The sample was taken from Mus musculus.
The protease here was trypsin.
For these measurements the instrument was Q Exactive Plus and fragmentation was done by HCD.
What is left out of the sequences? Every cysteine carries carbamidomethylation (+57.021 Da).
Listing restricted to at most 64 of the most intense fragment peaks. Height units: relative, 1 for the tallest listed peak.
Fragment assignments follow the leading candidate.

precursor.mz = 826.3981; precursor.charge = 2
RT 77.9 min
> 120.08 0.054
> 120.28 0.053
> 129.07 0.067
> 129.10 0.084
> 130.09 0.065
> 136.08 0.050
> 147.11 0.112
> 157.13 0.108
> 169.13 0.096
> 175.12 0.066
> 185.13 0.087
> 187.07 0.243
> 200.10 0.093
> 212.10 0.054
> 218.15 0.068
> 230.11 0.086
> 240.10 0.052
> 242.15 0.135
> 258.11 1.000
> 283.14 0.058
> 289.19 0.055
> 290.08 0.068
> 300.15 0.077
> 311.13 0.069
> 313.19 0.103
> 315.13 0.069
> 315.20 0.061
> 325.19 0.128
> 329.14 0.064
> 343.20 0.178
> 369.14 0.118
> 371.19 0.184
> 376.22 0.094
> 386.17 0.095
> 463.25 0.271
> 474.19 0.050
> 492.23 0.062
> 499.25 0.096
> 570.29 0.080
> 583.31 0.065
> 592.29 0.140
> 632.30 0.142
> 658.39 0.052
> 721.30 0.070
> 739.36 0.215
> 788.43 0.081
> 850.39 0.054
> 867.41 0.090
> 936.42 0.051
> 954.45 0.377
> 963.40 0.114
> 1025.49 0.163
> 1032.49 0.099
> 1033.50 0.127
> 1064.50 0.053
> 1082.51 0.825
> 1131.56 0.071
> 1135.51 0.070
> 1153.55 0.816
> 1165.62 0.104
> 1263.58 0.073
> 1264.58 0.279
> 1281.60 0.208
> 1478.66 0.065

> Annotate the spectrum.
y1 (147.11), y2 (218.15), y3 (289.19), y4 (376.22), y5 (463.25), y6 (592.29), y7 (739.36), y8 (867.41), y9 (954.45), y10 (1025.49), y11 (1082.51), y12 (1153.55), y13 (1281.60), b2 (187.07), b3 (258.11), b4 (371.19), b5 (499.25), b6 (570.29), y1-H2O (129.10), y1-NH3 (130.09), y8-NH3 (850.39), y11-H2O (1064.50), y13-H2O (1263.58), y13-NH3 (1264.58), y13-H2O++ (632.30), b3-H2O (240.10), a3 (230.11), a4 (343.20), int. AG (129.07), int. AL-CO (157.13), int. AL (185.13), int. QA (200.10), int. LQ (242.15), int. DAL (300.15), int. ALQ (313.19), Imm-F (120.08)

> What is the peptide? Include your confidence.
ADALQAGASQFESSAAK
Reliability: very strong, 99%

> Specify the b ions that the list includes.
b2, b3, b4, b5 and b6.